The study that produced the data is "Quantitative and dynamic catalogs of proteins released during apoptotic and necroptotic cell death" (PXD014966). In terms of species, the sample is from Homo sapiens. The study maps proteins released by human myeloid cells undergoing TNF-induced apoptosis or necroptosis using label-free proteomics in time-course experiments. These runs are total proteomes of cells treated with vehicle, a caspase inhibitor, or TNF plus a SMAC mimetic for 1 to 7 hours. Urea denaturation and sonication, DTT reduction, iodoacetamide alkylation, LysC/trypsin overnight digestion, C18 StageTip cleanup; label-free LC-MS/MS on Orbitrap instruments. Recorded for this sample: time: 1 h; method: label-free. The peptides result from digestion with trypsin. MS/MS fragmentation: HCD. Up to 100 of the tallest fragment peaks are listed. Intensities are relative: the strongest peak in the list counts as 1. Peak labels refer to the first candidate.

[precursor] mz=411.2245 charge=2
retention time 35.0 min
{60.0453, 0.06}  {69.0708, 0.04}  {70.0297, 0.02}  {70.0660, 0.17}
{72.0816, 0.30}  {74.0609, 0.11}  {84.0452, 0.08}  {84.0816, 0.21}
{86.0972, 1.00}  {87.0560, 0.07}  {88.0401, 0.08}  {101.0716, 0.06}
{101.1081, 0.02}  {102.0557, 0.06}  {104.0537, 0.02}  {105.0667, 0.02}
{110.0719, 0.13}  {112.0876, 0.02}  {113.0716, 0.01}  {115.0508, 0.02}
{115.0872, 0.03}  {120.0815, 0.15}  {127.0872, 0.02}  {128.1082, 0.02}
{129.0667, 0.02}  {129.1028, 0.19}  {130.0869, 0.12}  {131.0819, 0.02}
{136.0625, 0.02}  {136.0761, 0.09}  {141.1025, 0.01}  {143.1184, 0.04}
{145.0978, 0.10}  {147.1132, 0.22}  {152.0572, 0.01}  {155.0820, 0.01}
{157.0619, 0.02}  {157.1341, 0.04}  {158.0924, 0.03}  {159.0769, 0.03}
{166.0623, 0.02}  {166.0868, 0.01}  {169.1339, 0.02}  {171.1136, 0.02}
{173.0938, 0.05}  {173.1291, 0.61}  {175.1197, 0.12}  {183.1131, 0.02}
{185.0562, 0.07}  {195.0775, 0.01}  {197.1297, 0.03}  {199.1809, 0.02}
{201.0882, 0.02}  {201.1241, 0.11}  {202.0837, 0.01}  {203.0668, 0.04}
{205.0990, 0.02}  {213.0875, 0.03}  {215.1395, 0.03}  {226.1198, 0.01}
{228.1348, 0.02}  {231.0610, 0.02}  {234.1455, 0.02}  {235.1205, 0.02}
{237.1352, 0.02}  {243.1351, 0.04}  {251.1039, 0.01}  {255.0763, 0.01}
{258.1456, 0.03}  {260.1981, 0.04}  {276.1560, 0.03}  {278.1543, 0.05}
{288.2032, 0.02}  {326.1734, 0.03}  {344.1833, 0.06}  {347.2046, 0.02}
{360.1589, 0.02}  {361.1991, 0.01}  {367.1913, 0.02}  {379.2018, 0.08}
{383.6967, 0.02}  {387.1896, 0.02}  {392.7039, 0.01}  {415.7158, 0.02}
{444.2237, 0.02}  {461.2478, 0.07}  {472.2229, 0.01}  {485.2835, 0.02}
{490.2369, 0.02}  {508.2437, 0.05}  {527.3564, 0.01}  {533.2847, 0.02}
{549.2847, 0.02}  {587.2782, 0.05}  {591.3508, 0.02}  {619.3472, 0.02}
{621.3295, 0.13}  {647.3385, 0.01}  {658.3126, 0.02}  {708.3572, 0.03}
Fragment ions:
60.0453,a1
74.0609,immonium T
84.0452,immonium E-18
84.0816,immonium K-17
86.0972,immonium L/I
101.1081,immonium K
102.0557,immonium E
104.0537,immonium M
129.1028,y1-18
130.0869,y1-17
147.1132,y1
173.1291,a2
183.1131,b2-18
201.1241,b2
215.1395,int. IE-28
243.1351,int. IE
278.1543,y2
326.1734,int. IET-18
344.1833,int. IET
379.2018,y3
490.2369,y4-18
508.2437,y4
621.3295,y5
Peptide call: SIIETMK
Reliability: 99%
Other contenders: n/a
Mods: none
Molecular formula: C35H64N8O12S
Theoretical neutral mass: 820.4364 Da
Precursor mass error: -2.4 ppm
Intensity explained: 54%
Bonds covered: 5 of 6
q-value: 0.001
Protein: SH3 domain-containing kinase-binding protein 1 (SH3KBP1, Q96B97)
Species: Homo sapiens
Order not shown by the fragments: S1-I2